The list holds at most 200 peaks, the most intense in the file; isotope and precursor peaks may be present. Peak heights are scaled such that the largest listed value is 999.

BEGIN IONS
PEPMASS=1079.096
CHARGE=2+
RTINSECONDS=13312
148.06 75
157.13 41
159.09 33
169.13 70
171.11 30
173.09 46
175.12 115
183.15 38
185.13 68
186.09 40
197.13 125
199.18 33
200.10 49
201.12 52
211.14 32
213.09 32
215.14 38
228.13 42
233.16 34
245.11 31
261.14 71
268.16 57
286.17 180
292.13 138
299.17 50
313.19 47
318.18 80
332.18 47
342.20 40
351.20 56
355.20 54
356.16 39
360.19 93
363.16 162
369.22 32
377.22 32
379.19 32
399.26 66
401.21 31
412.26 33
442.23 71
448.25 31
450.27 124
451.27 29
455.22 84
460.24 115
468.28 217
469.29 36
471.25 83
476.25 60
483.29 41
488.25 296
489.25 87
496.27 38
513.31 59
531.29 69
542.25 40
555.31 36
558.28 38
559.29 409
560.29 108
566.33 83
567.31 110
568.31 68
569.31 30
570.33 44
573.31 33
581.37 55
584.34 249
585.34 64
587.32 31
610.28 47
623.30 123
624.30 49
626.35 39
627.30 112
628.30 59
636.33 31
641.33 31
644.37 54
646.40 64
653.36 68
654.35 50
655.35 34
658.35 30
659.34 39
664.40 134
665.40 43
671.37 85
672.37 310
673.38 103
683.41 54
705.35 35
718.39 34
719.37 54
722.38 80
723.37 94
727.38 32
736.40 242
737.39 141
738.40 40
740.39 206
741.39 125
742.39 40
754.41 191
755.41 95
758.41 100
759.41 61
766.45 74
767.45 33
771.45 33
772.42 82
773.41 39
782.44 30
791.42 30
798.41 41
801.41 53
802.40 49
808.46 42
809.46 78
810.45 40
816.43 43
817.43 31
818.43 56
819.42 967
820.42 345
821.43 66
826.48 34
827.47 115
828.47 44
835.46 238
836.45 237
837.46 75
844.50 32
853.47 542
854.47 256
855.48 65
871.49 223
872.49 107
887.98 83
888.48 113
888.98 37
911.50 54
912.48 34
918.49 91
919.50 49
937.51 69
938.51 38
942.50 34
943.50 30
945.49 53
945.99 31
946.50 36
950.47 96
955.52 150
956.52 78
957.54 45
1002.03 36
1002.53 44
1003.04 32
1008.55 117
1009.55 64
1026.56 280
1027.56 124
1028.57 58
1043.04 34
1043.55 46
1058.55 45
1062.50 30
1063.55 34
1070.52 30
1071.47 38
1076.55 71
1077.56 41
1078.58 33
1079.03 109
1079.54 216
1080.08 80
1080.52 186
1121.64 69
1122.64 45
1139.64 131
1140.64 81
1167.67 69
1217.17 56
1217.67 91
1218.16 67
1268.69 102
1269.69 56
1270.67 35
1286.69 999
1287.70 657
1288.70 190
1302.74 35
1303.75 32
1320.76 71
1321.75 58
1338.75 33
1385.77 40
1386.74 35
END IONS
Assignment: TAIINASTVPIGTVPVYQALE (99%)
Mods: none | Monoisotopic mass: 2156.1729 Da | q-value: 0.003 | Precursor neutral mass: 2156.177 Da | Cleavage: one end was not made by the enzyme | Stretches of unproven order: T1-A2, P10-I11, G12-T13
Explained peaks: 148.06 (y1), 261.14 (y2), 332.18 (y3), 460.24 (y4), 623.30 (y5), 722.38 (y6), 819.42 (y7), 918.49 (y8), 1076.55 (y10), 1286.69 (y12), 1385.77 (y13), 173.09 (b2), 286.17 (b3), 399.26 (b4), 513.31 (b5), 584.34 (b6), 671.37 (b7), 772.42 (b8), 871.49 (b9), 1338.75 (b14), 442.23 (y4-H2O), 705.35 (y6-NH3), 801.41 (y7-H2O), 1058.55 (y10-H2O), 1268.69 (y12-H2O), 268.16 (b3-H2O), 496.27 (b5-NH3), 566.33 (b6-H2O), 567.31 (b6-NH3), 653.36 (b7-H2O), 654.35 (b7-NH3), 754.41 (b8-H2O), 853.47 (b9-H2O), 1320.76 (b14-H2O), 157.13 (internal-AI-CO), 169.13 (internal-VP-CO), 171.11 (internal-IG), 183.15 (internal-PI-CO), 185.13 (internal-AI), 186.09 (internal-NA), 197.13 (internal-VP), 200.10 (internal-QA), 201.12 (internal-TV), 211.14 (internal-PI), 228.13 (internal-IN), 292.13 (internal-YQ), 299.17 (internal-INA), 313.19 (internal-QAL), 355.20 (internal-GTVP), 360.19 (internal-PVY), 363.16 (internal-YQA), 412.26 (internal-AIIN), 468.28 (internal-PIGTV), 476.25 (internal-YQAL), 488.25 (internal-PVYQ), 559.29 (internal-PVYQA), 672.37 (internal-PVYQAL), 489.25 (internal-PVYQ 13C), 560.29 (internal-PVYQA 13C), 585.34 (b6 13C), 624.30 (y5 13C), 655.35 (b7-NH3 13C), 673.38 (internal-PVYQAL 13C), 755.41 (b8-H2O 13C), 802.40 (y7-H2O 13C), 820.42 (y7 13C), 821.43 (y7 13C2), 854.47 (b9-H2O 13C), 855.48 (b9-H2O 13C2), 872.49 (b9 13C), 919.50 (y8 13C), 1077.56 (y10 13C), 1269.69 (y12-H2O 13C), 1287.70 (y12 13C), 1288.70 (y12 13C2), 1321.75 (b14-H2O 13C)

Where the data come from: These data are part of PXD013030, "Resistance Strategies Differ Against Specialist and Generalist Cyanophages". The sample: organism: Synechococcus; treatment: cyanophage infection. Digested with trypsin. Precursors were fragmented using HCD; instrument: Q Exactive.